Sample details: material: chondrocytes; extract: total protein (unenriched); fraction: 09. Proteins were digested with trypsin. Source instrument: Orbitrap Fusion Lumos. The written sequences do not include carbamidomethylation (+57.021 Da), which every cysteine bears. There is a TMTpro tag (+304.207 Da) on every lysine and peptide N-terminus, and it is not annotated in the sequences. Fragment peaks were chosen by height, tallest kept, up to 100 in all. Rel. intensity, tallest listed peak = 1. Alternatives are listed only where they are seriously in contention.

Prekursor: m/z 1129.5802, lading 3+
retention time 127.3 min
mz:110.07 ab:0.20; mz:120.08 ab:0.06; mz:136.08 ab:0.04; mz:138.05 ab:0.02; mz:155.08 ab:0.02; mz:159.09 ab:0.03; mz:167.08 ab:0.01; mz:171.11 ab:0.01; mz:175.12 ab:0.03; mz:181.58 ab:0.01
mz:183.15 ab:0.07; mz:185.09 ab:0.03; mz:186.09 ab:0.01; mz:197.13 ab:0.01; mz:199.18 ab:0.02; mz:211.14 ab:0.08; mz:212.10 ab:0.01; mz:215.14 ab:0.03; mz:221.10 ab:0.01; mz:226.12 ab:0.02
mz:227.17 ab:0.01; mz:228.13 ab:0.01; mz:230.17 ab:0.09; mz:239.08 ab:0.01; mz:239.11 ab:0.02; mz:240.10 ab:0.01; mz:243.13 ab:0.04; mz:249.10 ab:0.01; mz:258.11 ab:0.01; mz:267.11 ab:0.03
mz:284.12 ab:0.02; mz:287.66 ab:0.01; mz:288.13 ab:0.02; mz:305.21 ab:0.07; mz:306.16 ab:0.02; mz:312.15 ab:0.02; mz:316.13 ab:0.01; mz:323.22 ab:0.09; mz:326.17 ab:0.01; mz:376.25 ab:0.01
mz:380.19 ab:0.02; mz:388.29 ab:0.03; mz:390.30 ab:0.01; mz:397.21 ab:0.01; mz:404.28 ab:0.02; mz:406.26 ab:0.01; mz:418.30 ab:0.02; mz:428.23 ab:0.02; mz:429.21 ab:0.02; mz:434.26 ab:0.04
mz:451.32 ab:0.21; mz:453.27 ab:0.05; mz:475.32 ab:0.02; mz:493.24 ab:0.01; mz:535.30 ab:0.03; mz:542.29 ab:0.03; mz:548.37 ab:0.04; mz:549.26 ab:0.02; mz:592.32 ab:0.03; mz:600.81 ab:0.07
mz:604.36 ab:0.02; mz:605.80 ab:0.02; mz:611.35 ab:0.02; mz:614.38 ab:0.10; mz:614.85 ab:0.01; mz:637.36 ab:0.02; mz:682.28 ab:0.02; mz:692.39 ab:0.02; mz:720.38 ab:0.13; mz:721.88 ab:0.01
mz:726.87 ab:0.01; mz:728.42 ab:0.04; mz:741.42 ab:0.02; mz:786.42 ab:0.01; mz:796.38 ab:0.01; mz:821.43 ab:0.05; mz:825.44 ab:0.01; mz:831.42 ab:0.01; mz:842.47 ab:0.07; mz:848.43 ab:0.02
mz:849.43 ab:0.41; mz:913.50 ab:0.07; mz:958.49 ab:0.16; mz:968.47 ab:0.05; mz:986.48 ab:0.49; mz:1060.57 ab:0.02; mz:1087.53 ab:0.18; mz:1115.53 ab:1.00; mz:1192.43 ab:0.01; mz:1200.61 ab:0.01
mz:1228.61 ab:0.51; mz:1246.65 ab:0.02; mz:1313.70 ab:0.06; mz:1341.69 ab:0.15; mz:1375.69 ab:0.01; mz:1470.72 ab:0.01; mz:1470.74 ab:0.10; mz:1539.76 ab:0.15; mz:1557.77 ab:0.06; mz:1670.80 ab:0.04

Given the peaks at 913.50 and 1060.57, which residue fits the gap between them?
The match is phenylalanine (F): gap 147.07, residue mass 147.07.

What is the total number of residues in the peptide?
Its length is 23 residues.

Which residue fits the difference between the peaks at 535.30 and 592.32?
The residue mass of glycine (G) is 57.02, which matches the gap of 57.02.

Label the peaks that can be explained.
y1: 451.32
y2: 614.38
y3: 728.42
y4: 842.47
y5: 913.50
y6: 1060.57
y7: 1246.65
y8: 1375.69
b1: 434.26
b2: 535.30
b3: 592.32
b4: 720.38
b5: 849.43
b6: 986.48
b7: 1115.53
b8: 1228.61
b9: 1341.69
b10: 1470.74
b11: 1557.77
y4-NH3: 825.44
b5-H2O: 831.42
b6-H2O: 968.47
b7-H2O^2: 549.26
b8-H2O^2: 605.80
b10-H2O^2: 726.87
b11-H2O: 1539.76
b12-H2O: 1670.80
a1: 406.26
a4: 692.39
a5: 821.43
a6: 958.49
a7: 1087.53
a8: 1200.61
a9: 1313.70
internal-PL-CO: 183.15
internal-GQ: 186.09
internal-LI-CO: 199.18
internal-PL: 211.14
internal-EL-CO: 215.14
internal-LI: 227.17
internal-EH-CO: 239.11
internal-QE-H2O: 240.10
internal-EL: 243.13
internal-EH-H2O: 249.10
internal-QE: 258.11
internal-EH: 267.11
internal-EW-CO: 288.13
internal-EW: 316.13
internal-HEL: 380.19
internal-LEW: 429.21
internal-PLLE: 453.27
internal-PLLEWF: 786.42
imm H: 110.07
imm F: 120.08
imm Y: 136.08
imm W: 159.09
tag ion: 305.21

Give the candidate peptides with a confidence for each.
ETGQEHELIESMPLLEWFANNYK (confidence 0.99)